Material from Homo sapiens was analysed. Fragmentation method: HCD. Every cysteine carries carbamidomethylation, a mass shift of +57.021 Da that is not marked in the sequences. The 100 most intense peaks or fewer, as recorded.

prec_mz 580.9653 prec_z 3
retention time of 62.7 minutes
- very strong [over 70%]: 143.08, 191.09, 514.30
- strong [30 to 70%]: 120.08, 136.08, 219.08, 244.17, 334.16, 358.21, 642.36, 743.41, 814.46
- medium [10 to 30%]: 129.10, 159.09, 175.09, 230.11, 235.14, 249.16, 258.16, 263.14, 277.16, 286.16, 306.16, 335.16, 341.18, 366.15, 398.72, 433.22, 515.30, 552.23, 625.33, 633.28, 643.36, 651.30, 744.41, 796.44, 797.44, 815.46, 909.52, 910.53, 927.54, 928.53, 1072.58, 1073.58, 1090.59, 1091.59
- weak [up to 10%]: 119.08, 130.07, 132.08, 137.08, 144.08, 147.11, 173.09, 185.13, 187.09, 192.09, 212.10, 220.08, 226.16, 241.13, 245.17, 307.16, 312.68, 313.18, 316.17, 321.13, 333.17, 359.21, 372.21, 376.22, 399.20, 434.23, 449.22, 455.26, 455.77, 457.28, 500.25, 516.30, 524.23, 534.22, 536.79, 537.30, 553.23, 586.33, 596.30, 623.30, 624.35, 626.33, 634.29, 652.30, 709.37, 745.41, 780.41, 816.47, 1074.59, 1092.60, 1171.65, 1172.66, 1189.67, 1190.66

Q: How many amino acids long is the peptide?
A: 15 amino acid residues.

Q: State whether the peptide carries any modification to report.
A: Modifications to report: none.

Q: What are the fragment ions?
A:
147.11  y1 +K
244.17  y2 +P
358.21  y3 +N
514.30  y5 +GV
642.36  y6 +Q
743.41  y7 +T
372.21  y7 2+
927.54  y9 +LA
1090.59  y10 +Y
1189.67  y11 +V
219.08  b2 +SM
366.15  b3 +F
552.23  b4 +W
651.30  b5 +V
129.10  y1-H2O
226.16  y2-H2O
341.18  y3-NH3
625.33  y6-NH3
398.72  y8-H2O 2+
909.52  y9-H2O
455.26  y9-H2O 2+
1072.58  y10-H2O
536.79  y10-H2O 2+
1171.65  y11-H2O
586.33  y11-H2O 2+
534.22  b4-H2O
633.28  b5-H2O
191.09  a2
524.23  a4
623.30  a5
173.09  internal AT
185.13  internal LA
212.10  internal NP
230.11  internal TQ
235.14  internal VY-CO
249.16  internal YL-CO
258.16  internal WV-CO
263.14  internal VY
277.16  internal YL
286.16  internal WV
306.16  internal FW-CO
334.16  internal FW
376.22  internal VYL
433.22  internal FWV
449.22  internal WVY
120.08  imm F
136.08  imm Y
159.09  imm W
137.08  imm Y iso1
192.09  a2 iso1
220.08  b2 iso1
245.17  y2 iso1
307.16  internal FW-CO iso1
335.16  internal FW iso1
359.21  y3 iso1
434.23  internal FWV iso1
455.77  y9-H2O 2+ iso1
515.30  y5 iso1
516.30  y5 iso2
537.30  y10-H2O 2+ iso1
626.33  y6-NH3 iso1
634.29  b5-H2O iso1
643.36  y6 iso1
652.30  b5 iso1
744.41  y7 iso1
745.41  y7 iso2
910.53  y9-H2O iso1
928.53  y9 iso1
1073.58  y10-H2O iso1
1074.59  y10-H2O iso2
1091.59  y10 iso1
1092.60  y10 iso2
1172.66  y11-H2O iso1

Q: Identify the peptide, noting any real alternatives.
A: SMFWVYLATQGVNPK (0.99)